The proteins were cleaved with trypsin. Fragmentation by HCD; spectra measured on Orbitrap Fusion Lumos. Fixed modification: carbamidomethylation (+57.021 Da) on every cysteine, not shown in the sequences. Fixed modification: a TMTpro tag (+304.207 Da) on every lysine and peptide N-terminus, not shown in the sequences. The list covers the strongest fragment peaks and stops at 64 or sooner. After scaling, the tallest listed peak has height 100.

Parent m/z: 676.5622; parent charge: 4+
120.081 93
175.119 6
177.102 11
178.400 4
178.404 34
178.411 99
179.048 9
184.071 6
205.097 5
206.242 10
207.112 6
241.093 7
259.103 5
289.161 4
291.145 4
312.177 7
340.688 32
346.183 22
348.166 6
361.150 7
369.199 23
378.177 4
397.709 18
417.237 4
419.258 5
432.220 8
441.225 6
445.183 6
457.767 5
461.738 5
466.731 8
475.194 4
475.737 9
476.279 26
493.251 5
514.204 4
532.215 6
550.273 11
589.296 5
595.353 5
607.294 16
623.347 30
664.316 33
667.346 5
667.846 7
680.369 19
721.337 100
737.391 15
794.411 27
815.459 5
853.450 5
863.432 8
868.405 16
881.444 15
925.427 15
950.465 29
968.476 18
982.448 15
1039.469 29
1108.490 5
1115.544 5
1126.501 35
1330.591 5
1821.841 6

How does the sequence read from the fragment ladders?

The precursor, m/z 676.5622 with charge state 4+, has neutral mass 2702.220 Da.

Series: y; read from: C-terminus; start: water plus a proton (19.018):
y1 175.119: +156.101 = R
y? 289.161: +114.042 = a gap consistent with N, or G + G
y? 346.183: +57.022 = G
y? 493.251: +147.068 = F
y? 550.273: +57.022 = G
y? 607.294: +57.021 = G
y? 664.316: +57.022 = G
y? 721.337: +57.021 = G
y? 868.405: +147.068 = F
y? 925.427: +57.022 = G
y? 982.448: +57.021 = G
y? 1039.469: +57.021 = G
y? 1126.501: +87.032 = S
y? 1330.591: +204.090 = tentatively F + G, order unknown
End of the y ladder to MH+: 1372.64 = a gap that this step does not resolve

b series from the N-terminal end, starting value H+ (1.007):
b? 419.258: +418.251 = a gap consistent with N, or G + G, after taking off the terminal +304.21
b? 476.279: +57.021 = G
b? 623.347: +147.068 = F
b? 680.369: +57.022 = G
b? 737.391: +57.022 = G
b? 794.411: +57.020 = G
b? 881.444: +87.033 = S
b? 968.476: +87.032 = S
b? 1115.544: +147.068 = F

From b 1115.544, y 1330.591 and the neutral mass: 258.10 = a gap consistent with E + E

The steps fix [418.251 Da]GFGGGSSF[258.10 Da][204.090 Da]SGGGFGGGGFG[114.042 Da]R, where a mass stands for residues that they leave open.

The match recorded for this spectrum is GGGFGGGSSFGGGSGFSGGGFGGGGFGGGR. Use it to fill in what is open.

Gap 418.251 -> [+304.2071]-GG (418.250)
Gap 258.10 -> GGGS (258.096)
Gap 204.090 -> GF (204.090)
Gap 114.042 -> GG (114.043)
The peptide's calculated mass is 2702.218 Da.

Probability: 99%
Peak labels: 120.081 [imm F] | 175.119 [y1] | 177.102 [int GF-CO] | 205.097 [int GF] | 259.103 [int GGGS] | 289.161 [y3] | 346.183 [y4] | 419.258 [b2] | 476.279 [b3] | 493.251 [y5] | 550.273 [y6] | 595.353 [a4] | 607.294 [y7] | 623.347 [b4] | 664.316 [y8] | 680.369 [b5] | 721.337 [y9] | 737.391 [b6] | 794.411 [b7] | 853.450 [a8] | 863.432 [b8-H2O] | 868.405 [y10] | 881.444 [b8] | 925.427 [y11] | 950.465 [b9-H2O] | 968.476 [b9] | 982.448 [y12] | 1039.469 [y13] | 1108.490 [y14-H2O] | 1115.544 [b10] | 1126.501 [y14] | 1330.591 [y16]